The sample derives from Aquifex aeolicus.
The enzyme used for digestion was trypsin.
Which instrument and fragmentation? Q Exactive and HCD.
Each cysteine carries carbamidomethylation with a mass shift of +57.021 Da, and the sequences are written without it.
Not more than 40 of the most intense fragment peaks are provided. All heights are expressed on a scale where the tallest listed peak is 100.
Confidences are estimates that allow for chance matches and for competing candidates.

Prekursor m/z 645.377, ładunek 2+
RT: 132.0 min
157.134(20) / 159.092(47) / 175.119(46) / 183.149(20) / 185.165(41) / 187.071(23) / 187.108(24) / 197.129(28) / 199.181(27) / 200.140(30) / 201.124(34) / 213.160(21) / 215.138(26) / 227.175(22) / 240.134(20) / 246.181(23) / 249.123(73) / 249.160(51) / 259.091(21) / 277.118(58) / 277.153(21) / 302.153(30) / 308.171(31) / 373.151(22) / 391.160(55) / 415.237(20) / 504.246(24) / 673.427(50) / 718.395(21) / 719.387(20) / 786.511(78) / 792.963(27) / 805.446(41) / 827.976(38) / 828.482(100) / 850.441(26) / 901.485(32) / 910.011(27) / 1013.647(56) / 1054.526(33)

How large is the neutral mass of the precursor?
In daltons, 1288.739, from (m/z − 1.00728) × 2.

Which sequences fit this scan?
FENLINSILVK, near certain, 99%

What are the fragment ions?
246.181 → y2
249.123 → a2
277.118 → b2
373.151 → b3-H2O
391.160 → b3
504.246 → b4
673.427 → y6
786.511 → y7
1013.647 → y9